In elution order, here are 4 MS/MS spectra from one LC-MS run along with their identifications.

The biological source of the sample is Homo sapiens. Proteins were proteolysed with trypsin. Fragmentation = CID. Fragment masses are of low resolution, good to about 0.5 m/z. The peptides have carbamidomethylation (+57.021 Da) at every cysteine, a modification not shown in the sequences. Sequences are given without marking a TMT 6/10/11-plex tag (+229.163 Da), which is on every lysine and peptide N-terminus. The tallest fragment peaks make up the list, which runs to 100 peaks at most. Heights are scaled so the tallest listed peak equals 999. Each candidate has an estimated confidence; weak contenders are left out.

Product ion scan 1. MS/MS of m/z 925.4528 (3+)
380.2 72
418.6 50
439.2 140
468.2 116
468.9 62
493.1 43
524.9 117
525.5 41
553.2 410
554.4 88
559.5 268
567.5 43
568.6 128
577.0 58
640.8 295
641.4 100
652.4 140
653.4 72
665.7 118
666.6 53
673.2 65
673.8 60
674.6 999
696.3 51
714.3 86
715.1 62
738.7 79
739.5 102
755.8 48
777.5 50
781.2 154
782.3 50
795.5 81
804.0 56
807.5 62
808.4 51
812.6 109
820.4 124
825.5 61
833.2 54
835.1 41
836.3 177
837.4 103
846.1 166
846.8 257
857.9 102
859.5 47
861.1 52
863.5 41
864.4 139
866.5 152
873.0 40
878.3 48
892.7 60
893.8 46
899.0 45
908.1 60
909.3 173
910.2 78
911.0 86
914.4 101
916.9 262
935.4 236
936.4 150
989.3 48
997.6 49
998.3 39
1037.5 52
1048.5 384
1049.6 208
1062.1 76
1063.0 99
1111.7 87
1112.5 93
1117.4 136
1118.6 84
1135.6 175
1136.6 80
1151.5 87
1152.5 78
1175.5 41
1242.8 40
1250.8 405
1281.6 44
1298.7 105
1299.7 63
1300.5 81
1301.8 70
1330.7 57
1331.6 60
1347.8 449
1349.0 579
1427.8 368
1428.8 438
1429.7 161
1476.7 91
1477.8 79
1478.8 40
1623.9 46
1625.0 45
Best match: GQEEYVLSYEPVNQQEVNYTR
Confidence: 0.99
Fragment annotation: 439.2: y3, 553.2: y4, 554.4: y4 iso1, 652.4: y5, 653.4: y5 iso1, 673.2: b4, 674.6: y11²⁺, 714.3: b10²⁺, 781.2: y6, 782.3: y6 iso1, 812.6: b12²⁺, 820.4: y13²⁺, 836.3: b5, 837.4: b5 iso1, 909.3: y7, 910.2: y7 iso1, 935.4: b6, 936.4: b6 iso1, 997.6: b15²⁺, 1037.5: y8, 1048.5: b7, 1049.6: b7 iso1, 1062.1: b16²⁺, 1111.7: b17²⁺, 1117.4: b8-H2O, 1135.6: b8, 1136.6: b8 iso1, 1151.5: y9, 1152.5: y9 iso1, 1281.6: b9-NH3, 1298.7: b9, 1299.7: b9 iso1, 1300.5: b20²⁺, 1347.8: y11, 1427.8: b10, 1476.7: y12, 1477.8: y12 iso1, 1623.9: b12, 1625.0: b12 iso1

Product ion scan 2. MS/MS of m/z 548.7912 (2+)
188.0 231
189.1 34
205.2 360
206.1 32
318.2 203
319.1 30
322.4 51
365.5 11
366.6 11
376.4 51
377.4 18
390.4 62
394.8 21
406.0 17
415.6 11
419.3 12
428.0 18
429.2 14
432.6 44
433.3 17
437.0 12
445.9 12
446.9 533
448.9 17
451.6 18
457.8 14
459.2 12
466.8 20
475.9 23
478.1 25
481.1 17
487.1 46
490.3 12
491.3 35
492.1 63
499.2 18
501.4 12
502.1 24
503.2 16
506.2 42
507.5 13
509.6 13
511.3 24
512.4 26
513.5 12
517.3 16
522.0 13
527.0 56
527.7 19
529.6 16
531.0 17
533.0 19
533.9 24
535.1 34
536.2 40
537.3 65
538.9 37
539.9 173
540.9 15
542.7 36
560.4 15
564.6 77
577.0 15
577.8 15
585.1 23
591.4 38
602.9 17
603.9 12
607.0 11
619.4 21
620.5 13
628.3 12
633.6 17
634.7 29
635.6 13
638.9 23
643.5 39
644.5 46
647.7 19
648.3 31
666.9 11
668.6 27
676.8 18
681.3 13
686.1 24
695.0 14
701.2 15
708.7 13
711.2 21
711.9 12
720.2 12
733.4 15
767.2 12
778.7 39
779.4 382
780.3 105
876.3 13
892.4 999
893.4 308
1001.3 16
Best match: M[Oxidation]TLGMIW
Confidence: 0.99
Fragment annotation: 188.0: y1-NH3, 205.2: y1, 318.2: y2, 478.1: b2, 506.2: y4, 539.9: precursor-H2O²⁺, 591.4: b3, 619.4: y5, 648.3: b4, 779.4: b5, 780.3: b5 iso1, 892.4: b6, 893.4: b6 iso1

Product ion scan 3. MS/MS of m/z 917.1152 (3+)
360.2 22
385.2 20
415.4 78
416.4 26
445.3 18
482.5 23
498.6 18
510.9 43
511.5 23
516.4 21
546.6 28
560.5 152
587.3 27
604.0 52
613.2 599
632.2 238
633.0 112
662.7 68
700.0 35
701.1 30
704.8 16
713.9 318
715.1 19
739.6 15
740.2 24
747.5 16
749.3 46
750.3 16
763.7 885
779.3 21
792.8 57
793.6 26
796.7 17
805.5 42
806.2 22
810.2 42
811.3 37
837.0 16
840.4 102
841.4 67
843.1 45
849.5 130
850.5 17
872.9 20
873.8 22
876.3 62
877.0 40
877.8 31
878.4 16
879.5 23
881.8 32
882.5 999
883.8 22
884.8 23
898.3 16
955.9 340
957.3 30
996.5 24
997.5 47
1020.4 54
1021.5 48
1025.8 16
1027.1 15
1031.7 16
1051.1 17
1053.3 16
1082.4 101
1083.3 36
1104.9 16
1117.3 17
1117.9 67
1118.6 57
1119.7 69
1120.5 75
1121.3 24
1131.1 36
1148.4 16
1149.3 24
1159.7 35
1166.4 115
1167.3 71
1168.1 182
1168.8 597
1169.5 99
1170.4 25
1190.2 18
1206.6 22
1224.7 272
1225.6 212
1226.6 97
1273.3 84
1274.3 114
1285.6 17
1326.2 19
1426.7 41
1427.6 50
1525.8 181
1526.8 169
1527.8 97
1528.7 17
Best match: AFDEDEDDPYVPMRPGVATPLVS
Confidence: 0.90
Fragment annotation: 415.4: y4, 416.4: y4 iso1, 516.4: y5, 587.3: y6, 613.2: y12²⁺, 662.7: y13²⁺, 713.9: b10²⁺, 763.7: b11²⁺, 792.8: y15²⁺, 840.4: y9, 841.4: y9 iso1, 955.9: b14²⁺, 996.5: y10, 1082.4: b17²⁺, 1166.4: b8, 1167.3: b8 iso1, 1168.1: b19²⁺, 1224.7: y12, 1225.6: y12 iso1, 1273.3: b21²⁺, 1426.7: b10, 1525.8: b11, 1526.8: b11 iso1

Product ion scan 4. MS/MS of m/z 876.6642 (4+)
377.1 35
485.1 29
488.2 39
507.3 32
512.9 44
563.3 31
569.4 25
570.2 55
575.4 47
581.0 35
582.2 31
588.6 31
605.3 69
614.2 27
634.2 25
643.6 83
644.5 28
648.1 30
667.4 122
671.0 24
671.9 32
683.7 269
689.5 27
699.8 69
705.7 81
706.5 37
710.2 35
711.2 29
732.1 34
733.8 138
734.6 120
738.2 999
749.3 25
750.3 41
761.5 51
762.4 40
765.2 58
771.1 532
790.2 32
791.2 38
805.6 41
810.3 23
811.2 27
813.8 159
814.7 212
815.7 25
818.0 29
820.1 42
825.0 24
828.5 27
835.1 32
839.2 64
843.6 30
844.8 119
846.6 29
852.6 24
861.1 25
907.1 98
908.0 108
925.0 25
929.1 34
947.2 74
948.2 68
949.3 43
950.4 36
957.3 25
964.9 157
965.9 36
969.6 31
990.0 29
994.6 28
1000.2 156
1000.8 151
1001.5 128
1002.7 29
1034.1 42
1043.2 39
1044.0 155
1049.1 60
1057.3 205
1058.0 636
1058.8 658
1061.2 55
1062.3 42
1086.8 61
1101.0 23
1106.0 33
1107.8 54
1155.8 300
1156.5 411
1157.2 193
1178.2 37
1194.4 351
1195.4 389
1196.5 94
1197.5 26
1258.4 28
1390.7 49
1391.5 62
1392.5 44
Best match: NKPPEIDITCWDADPVPEEEEGFEGGD
Confidence: 0.99
Fragment annotation: 377.1: y4, 683.7: b8²⁺, 710.2: y7, 733.8: b9²⁺, 813.8: b10²⁺, 839.2: y8, 907.1: b11²⁺, 964.9: b12²⁺, 1000.2: b13²⁺, 1058.0: b14²⁺, 1155.8: b16²⁺, 1194.4: y11, 1390.7: y13